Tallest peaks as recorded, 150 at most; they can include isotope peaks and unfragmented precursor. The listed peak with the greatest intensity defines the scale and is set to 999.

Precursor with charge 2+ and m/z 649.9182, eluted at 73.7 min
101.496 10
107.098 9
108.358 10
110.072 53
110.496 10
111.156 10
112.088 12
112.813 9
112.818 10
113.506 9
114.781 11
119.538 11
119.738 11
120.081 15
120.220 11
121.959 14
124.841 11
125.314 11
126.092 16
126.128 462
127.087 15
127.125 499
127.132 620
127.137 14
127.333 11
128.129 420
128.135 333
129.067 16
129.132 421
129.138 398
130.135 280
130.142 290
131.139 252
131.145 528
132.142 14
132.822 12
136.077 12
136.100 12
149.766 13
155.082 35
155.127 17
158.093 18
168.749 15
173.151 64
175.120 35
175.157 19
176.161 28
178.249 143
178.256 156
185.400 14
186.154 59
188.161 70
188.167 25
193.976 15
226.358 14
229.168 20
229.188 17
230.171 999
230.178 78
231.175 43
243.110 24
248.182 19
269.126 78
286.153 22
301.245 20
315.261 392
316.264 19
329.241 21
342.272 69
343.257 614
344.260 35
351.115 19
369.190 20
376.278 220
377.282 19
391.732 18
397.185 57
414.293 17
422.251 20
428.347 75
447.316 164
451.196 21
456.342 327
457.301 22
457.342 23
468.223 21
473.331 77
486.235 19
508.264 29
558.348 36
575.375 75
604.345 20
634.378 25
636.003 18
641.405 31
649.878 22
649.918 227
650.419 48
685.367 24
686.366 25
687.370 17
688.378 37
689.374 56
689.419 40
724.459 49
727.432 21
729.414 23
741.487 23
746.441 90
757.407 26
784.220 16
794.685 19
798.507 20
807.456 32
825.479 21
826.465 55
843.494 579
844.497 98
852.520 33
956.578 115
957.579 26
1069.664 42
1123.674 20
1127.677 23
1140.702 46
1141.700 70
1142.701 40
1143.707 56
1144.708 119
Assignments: 376.28: y1, 447.32: y2, 575.38: y3, 689.42: y4, 746.44: y5, 843.49: y6, 422.25: y6^2, 956.58: y7, 343.26: b1, 456.34: b2, 724.46: b5, 852.52: b6, 558.35: y3-NH3, 729.41: y5-NH3, 826.47: y6-NH3, 315.26: a1, 428.35: a2, 641.41: p-NH3^2, 649.92: p^2, 127.09: PG-CO internal, 155.08: PG internal, 243.11: NQ internal, 269.13: PGN internal, 397.19: PGNQ internal, 468.22: PGNQA internal, 230.17: cleaved tag, 126.13: reporter, 127.13: reporter, 127.13: reporter, 127.14: reporter, 128.13: reporter, 128.14: reporter, 129.13: reporter, 129.14: reporter, 130.14: reporter, 130.14: reporter, 131.14: reporter, 131.15: reporter, 132.14: reporter+i, 231.18: cleaved tag+i, 316.26: a1+i, 344.26: b1+i, 377.28: y1+i, 457.34: b2+i, 650.42: p^2+i, 844.50: y6+i, 957.58: y7+i
Putative peptide: (+229.16)-LLPGNQAK(+229.16) (high)
PTMs: a TMT 6/10/11-plex tag on the N-terminus and a TMT 6/10/11-plex tag on K8
Theoretical neutral mass: 1297.8124 Da
Precursor error: +7.3 ppm
Matched intensity: 80%
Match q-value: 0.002
Species: Desulfitobacterium hafniense
Residues whose order the peaks leave open: none

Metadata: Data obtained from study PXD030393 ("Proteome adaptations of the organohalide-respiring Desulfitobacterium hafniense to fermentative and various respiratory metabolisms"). Species: Desulfitobacterium hafniense DCB-2. Sample details: strain: DCB-2; material: cells; extract: OFF-Gel peptide fraction; fraction: 12. Digestion: trypsin. Recorded with HCD fragmentation (instrument: Orbitrap Fusion Lumos).